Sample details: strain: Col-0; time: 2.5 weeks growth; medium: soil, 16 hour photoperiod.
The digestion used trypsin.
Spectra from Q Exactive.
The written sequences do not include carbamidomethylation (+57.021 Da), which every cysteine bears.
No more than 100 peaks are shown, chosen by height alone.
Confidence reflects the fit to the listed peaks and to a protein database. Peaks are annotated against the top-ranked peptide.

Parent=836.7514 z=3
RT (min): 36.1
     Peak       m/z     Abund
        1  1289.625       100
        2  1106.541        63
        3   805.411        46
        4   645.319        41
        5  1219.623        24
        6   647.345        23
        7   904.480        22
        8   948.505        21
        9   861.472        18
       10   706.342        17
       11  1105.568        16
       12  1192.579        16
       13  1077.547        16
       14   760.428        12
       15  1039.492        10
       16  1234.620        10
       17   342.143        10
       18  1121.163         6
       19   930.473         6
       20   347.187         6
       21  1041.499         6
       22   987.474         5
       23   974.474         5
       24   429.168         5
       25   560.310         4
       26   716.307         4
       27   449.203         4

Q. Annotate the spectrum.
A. 560.310 y5; 647.345 y6; 760.428 y7; 861.472 y8; 948.505 y9; 1077.547 y10; 1192.579 y11; 1289.625 y12; 645.319 y12^2+; 706.342 b6; 805.411 b7; 904.480 b8; 1106.541 b10; 1219.623 b11; 449.203 internal FSDV

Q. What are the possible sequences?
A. KEFSDVVVSDLPDESTLSNVAEK
Assignment confidence: 99%

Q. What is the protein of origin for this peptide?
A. Uncharacterized protein At2g41950/T6D20.6 (At2g41950/T6D20.6, Q84WX6), residues 220 to 242 (shared; other genes: 1).

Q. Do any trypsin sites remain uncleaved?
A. After K1; 1 in total.

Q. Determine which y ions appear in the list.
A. y5, y6, y7, y8, y9, y10, y11 and y12.